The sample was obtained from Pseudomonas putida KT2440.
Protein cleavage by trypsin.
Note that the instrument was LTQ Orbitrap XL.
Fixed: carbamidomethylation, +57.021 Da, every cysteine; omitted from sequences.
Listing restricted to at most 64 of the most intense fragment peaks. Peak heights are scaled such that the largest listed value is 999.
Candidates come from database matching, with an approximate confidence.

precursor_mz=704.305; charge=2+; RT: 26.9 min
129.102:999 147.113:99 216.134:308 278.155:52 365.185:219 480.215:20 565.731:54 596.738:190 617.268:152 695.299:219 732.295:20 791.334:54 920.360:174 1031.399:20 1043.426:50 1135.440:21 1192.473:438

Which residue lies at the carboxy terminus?
Lysine, symbol K.

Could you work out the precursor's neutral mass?
(m/z − 1.00728) × 2 = 1406.595 Da.

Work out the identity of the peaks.
  129.102 y1-H2O+
  147.113 y1+
  216.134 b2+
  278.155 y2+
  365.185 y3+
  480.215 y4+
  565.731 b11++
  596.738 y11++
  617.268 y5+
  695.299 p-H2O++
  732.295 y6+
  791.334 b8+
  920.360 y8+
  1031.399 y9-NH3+
  1043.426 b10+
  1135.440 y10+
  1192.473 y11+

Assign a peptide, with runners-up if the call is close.
SKGSQGMDHDSMK
Estimated probability: 0.99

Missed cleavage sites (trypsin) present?
Missed cleavages: 1; C-terminal to K2.